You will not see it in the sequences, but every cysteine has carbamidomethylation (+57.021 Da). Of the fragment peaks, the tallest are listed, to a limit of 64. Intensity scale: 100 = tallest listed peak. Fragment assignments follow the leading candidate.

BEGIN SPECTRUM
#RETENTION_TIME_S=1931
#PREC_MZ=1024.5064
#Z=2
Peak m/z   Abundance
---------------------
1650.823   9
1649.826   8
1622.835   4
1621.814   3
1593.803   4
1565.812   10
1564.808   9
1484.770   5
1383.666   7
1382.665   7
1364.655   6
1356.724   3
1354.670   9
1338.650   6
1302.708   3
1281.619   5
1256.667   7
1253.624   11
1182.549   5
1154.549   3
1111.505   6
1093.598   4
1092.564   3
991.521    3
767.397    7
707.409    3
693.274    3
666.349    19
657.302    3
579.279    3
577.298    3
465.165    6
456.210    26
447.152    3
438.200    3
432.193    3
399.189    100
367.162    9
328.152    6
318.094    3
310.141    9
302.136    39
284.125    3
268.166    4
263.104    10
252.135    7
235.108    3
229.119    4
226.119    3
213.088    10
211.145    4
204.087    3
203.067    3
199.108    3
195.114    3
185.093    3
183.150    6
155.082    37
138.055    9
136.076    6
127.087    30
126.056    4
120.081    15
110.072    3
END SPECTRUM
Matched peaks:
* 120.081 = imm. F
* 127.087 = int GP-28
* 136.076 = imm. Y
* 155.082 = int GP
* 183.150 = int PL-28
* 185.093 = int PD-28
* 195.114 = int PP
* 199.108 = int TP
* 203.067 = int DS
* 211.145 = int PL
* 213.088 = int PD
* 229.119 = int VE
* 235.108 = a2
* 252.135 = int GPP
* 263.104 = b2
* 268.166 = int PLG
* 284.125 = y3-18
* 302.136 = y3
* 310.141 = int PPD
* 318.094 = int DSD
* 367.162 = int GPPD
* 399.189 = y4
* 438.200 = y5-18
* 447.152 = b4-18
* 456.210 = y5
* 465.165 = b4
* 577.298 = int PLGPPD
* 666.349 = y7
* 693.274 = b6
* 767.397 = y8
* 1093.598 = y11
* 1111.505 = b9
* 1154.549 = a10
* 1182.549 = b10
* 1253.624 = a11
* 1256.667 = y12
* 1281.619 = b11
* 1354.670 = a12
* 1364.655 = b12-18
* 1382.665 = b12
* 1383.666 = b12 isotope
* 1484.770 = y14
* 1649.826 = b15
* 1650.823 = b15 isotope
Call: FDSDVEVYRAVTPLGPPDA (near certain, 99%)
Elemental formula: C92H138N22O31
Monoisotopic mass: 2046.9898 Da
Precursor error: +4.1 ppm
Share of listed intensity explained: 84%
Protein: HLA class II histocompatibility antigen, DQ beta 1 chain (HLA-DQB1, P01920)
Protein's organism: Homo sapiens

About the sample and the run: Sample species: Homo sapiens. The study asks why the celiac disease associated HLA-DQ variants DQ2.5, DQ2.2 and DQ7.5 carry different disease risks by comparing the self-peptides they present. HLA-DQ molecules were affinity purified from nine EBV-transformed B-lymphoblastoid cell lines, three per DQ type, and the bound peptides were eluted. Each cell line had two biological experiments, each run in triplicate by LC-MS/MS, for label-free relative quantification and binding motif analysis. Sample conditions: strain: EBV-transformed B-lymphoblastoid cell line; material: cells; medium: RPMI with 10% fetal calf serum; extract: HLA-DQ bound peptides, anti-DQ affinity purification and acid elution; method: nano-LC C18, Q Exactive data-dependent acquisition, positive mode. Frag. method: HCD.